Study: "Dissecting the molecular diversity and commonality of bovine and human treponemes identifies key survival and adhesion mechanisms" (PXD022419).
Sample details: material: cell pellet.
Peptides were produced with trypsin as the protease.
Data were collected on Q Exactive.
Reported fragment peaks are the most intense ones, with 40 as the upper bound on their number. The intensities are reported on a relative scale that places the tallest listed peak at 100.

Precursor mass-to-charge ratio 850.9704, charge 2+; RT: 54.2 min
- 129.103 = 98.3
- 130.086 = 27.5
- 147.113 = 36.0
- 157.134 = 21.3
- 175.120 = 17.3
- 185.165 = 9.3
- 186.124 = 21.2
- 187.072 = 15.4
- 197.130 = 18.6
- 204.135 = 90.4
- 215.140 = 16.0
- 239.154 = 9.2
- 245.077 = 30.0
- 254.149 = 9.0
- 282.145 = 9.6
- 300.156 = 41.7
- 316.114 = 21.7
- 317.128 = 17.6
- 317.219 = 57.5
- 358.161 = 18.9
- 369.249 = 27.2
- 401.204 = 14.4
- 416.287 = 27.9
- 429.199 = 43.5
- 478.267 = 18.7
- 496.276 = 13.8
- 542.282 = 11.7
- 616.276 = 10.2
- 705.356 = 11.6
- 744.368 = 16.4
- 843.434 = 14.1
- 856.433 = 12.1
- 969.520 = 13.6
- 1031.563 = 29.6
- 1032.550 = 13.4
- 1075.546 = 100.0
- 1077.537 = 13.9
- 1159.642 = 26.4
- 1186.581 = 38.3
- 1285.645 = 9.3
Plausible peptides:
1) LADELKGELC(cam)GVVLGK: near certain
PTMs: carbamidomethylation on C10
Formula: C74H129N19O24S
Mass error: +4.9 ppm
Share of listed intensity explained: 71%
Cleavages seen: 10 of 15
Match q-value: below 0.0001
Precursor neutral mass: 1699.926 Da
Annotation: 147.113 -> y1, 204.135 -> y2, 317.219 -> y3, 416.287 -> y4, 1031.563 -> y10, 1159.642 -> y11, 300.156 -> b3, 429.199 -> b4, 542.282 -> b5, 969.520 -> b9, 1186.581 -> b11, 1285.645 -> b12, 129.103 -> y1-18, 130.086 -> y1-17, 186.124 -> y2-18, 282.145 -> b3-18, 157.134 -> a2, 401.204 -> a4, 187.072 -> internal AD, 245.077 -> internal DE, 316.114 -> internal ADE, 317.128 -> internal C(cam)GV, 358.161 -> internal DEL, 369.249 -> internal GVVL